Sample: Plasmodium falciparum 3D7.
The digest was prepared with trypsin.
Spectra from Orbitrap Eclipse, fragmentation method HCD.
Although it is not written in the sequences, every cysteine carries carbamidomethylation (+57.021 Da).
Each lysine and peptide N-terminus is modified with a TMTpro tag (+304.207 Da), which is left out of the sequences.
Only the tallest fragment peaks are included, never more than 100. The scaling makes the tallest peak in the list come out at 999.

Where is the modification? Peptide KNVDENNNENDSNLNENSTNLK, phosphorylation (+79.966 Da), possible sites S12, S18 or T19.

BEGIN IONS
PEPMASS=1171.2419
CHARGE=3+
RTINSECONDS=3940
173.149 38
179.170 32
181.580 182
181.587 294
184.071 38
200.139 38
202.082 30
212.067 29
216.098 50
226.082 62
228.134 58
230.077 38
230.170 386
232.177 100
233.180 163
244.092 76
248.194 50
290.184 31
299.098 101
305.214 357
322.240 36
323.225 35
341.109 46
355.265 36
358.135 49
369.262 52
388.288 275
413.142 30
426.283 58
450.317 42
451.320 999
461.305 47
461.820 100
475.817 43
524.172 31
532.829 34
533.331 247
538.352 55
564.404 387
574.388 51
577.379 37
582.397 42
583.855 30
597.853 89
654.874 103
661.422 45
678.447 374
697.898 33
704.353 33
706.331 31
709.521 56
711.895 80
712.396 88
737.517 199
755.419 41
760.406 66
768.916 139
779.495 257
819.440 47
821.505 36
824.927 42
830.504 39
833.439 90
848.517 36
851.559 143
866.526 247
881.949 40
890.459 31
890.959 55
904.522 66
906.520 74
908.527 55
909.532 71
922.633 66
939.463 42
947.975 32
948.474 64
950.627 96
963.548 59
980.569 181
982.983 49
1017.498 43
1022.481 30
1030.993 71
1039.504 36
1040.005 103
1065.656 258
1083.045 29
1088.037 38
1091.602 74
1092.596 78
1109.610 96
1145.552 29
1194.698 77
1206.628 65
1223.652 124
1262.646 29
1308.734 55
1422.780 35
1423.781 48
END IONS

S12 is the modified position, so the peptide reads KNVDENNNENDS[Phospho]NLNENSTNLK. For y5 at 866.526, y6 at 980.569 and y8 at 1223.652, S12 gives a match and placement on S18 gives none. The site that agrees with y4 at 779.495, y5 at 866.526 and y6 at 980.569 is S12 and not T19.

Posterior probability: 99%
Fragment assignments:
184.071 internal NS-H2O
200.139 internal NL-CO
202.082 internal NS
216.098 internal TN
226.082 internal EN-H2O
228.134 internal NL
230.077 internal ND
244.092 internal EN
305.214 whole tag
358.135 internal ENN
369.262 b1(2+)
426.283 b2(2+)
451.320 y1
475.817 b3(2+)
533.331 b4(2+)
564.404 y2
597.853 b5(2+)
654.874 b6(2+)
661.422 y3-NH3
678.447 y3
709.521 a1
711.895 b7(2+)
712.396 b7(2+) iso1
737.517 b1
760.406 b8-NH3(2+)
768.916 b8(2+)
779.495 y4
824.927 b9-NH3(2+)
833.439 b9(2+)
848.517 y5-H2O
851.559 b2
866.526 y5
881.949 b10-NH3(2+)
890.459 b10(2+)
890.959 b10(2+) iso1
922.633 a3
939.463 b11-NH3(2+)
947.975 b11(2+)
948.474 b11(2+) iso1
950.627 b3
963.548 y6-NH3
980.569 y6
1039.504 b13-H3PO4(2+)
1065.656 b4
1091.602 y7-H2O
1092.596 y7-H2O iso1
1109.610 y7
1194.698 b5
1206.628 y8-NH3
1223.652 y8
1308.734 b6
1422.780 b7
1423.781 b7 iso1